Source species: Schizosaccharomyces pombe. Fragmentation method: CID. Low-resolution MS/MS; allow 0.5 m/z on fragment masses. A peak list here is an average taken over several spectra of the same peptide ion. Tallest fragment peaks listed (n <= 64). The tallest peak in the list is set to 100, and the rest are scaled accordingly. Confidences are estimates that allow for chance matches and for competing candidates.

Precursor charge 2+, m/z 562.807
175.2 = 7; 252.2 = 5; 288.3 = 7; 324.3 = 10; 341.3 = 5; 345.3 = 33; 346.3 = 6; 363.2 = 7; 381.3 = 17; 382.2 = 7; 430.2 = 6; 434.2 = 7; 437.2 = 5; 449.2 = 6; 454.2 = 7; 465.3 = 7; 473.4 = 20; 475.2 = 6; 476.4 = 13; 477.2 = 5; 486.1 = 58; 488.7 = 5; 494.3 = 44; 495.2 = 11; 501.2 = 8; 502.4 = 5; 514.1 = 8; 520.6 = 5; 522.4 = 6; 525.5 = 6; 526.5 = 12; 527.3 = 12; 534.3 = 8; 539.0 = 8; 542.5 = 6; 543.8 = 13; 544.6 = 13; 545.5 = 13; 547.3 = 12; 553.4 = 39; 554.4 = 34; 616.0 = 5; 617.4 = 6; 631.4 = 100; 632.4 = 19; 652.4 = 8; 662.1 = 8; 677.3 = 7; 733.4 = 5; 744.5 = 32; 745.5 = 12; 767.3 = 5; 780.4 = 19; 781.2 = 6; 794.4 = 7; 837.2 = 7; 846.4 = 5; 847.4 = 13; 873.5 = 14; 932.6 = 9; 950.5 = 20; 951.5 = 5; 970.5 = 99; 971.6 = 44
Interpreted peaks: 175.2 [y1 +R] | 288.3 [y2 +L] | 345.3 [y3 +G] | 473.4 [y4 +Q] | 631.4 [y6 +AS] | 744.5 [y7 +I] | 873.5 [y8 +E] | 970.5 [y9 +P] | 486.1 [y9++] | 534.3 [y10++ +P] | 252.2 [b3 +GPP] | 381.3 [b4 +E] | 494.3 [b5 +I] | 652.4 [b7 +AS] | 780.4 [b8 +Q] | 950.5 [b10 +GL] | 363.2 [b4-H2O] | 547.3 [b6-H2O] | 932.6 [b10-H2O] | 553.4 [precursor-H2O++] | 495.2 [b5 iso1] | 632.4 [y6 iso1] | 745.5 [y7 iso1] | 951.5 [b10 iso1] | 971.6 [y9 iso1]
Best hit: GPPEIASQGLR [99%]
Molecular formula: C48H81N15O16; Calculated mass: 1123.5986 Da; Bond coverage: 9 of 10; Source protein: SAGA complex/NuA4 acetyltransferase complex subunit Tra1 (tra1, Q9HFE8); Residues: 810-820; Organism: Schizosaccharomyces pombe